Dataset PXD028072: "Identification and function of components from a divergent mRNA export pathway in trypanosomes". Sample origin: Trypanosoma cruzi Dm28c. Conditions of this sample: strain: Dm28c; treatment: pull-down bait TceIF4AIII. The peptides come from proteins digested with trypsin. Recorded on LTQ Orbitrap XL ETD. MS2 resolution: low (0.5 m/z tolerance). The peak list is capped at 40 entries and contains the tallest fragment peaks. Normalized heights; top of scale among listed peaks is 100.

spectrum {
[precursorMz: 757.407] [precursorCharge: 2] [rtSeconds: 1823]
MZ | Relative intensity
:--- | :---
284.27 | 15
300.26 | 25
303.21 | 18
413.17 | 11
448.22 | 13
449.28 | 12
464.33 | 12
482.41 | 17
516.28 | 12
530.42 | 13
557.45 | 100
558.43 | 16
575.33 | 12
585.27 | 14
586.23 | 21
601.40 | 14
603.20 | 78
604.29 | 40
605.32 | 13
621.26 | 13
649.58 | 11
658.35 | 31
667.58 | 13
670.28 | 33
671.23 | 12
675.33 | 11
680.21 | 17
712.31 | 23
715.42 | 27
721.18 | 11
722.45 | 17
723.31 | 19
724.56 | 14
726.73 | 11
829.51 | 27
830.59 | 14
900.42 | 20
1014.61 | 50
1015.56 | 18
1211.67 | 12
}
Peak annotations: 300.26 = b3, 303.21 = y3, 482.41 = b5-H2O, 530.42 = y5, 557.45 = y11^2+, 658.35 = y6, 715.42 = y7, 829.51 = y8, 830.59 = y8 iso1, 900.42 = y9, 1014.61 = y10, 1015.56 = y10 iso1, 1211.67 = b12
Proposed peptide: VVTTVNANGQNIGAR
Estimated confidence: confident
PTMs: none | Formula: C62H108N22O22 | Share of listed intensity explained: 43% | Protein match: Heat shock protein (TCDM_03754, V5B2T8) | Measured neutral mass: 1512.799 Da | Order not shown by the fragments: V1-T3, N11-I12, G13-R15